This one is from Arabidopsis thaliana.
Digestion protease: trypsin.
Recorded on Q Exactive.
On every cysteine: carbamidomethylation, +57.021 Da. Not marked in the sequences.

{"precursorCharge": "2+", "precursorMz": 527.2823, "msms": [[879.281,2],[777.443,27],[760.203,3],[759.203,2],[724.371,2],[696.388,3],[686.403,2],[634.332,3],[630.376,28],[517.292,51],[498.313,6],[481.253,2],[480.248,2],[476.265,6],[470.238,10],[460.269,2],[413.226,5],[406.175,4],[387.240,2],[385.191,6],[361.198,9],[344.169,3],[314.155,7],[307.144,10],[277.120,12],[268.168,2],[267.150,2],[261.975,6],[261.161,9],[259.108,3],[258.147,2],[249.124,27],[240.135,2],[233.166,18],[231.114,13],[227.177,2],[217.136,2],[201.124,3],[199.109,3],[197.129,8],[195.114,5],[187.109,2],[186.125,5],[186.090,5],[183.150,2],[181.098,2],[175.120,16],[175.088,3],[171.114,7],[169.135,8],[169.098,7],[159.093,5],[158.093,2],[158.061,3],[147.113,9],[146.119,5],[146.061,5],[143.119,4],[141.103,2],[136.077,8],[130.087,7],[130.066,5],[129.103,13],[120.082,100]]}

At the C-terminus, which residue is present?
Arginine, R.

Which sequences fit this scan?
EFFLGVWR
Reliability: near certain, 99%
Alternative assignments: none found

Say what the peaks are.
175.120 y1, 361.198 y2, 460.269 y3, 517.292 y4, 630.376 y5, 777.443 y6, 277.120 b2, 158.093 y1-NH3, 259.108 b2-H2O, 406.175 b3-H2O, 249.124 a2, 143.119 int(LG-CO), 171.114 int(LG), 233.166 int(FL-CO), 261.161 int(FL), 120.082 F immonium, 159.093 W immonium

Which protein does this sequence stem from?
2-oxoglutarate dehydrogenase, mitochondrial (AT9943_LOCUS23167, A0A7G2FPY4), residues 170 to 177; it is shared, with other genes numbering 4.

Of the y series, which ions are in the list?
y1, y2, y3, y4, y5 and y6.

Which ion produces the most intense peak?
m/z 120.082: F immonium, the immonium ion of phenylalanine.

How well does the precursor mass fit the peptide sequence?
The deviation from the calculated m/z of 527.2795 is +5.4 ppm.